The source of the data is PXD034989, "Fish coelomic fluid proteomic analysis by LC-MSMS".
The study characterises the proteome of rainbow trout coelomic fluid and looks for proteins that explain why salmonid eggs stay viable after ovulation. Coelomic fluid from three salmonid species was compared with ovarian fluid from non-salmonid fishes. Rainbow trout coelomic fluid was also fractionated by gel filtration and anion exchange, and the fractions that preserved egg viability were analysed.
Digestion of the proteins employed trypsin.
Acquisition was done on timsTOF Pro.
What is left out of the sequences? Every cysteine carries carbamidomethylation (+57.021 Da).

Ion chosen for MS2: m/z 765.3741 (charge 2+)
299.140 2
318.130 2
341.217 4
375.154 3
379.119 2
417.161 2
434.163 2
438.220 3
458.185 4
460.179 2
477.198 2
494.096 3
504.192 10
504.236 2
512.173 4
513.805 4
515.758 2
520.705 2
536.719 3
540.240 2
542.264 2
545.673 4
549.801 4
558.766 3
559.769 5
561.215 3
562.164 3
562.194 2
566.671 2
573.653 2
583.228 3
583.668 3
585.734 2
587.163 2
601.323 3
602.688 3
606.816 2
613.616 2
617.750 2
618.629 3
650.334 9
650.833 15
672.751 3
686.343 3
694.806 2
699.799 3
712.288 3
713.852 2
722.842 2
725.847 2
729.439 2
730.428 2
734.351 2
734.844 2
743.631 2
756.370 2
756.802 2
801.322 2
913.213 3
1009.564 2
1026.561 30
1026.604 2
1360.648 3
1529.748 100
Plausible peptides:
1. TESDAPAEKPYPPK (confidence 0.90)
Molecular formula: C68H104N16O24
Monoisotopic mass: 1528.7409 Da
Cleavages seen: 6 of 13
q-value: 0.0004
Observed mass: 1528.734 Da
Annotated peaks: 1529.748 is p; 1026.561 is y9; 504.192 is b5; 650.334 is y12++; 341.217 is y3; 583.228 is b6-H2O; 601.323 is y5; 606.816 is y11++; 756.370 is p-H2O++; 729.439 is y6; 318.130 is b3; 801.322 is b8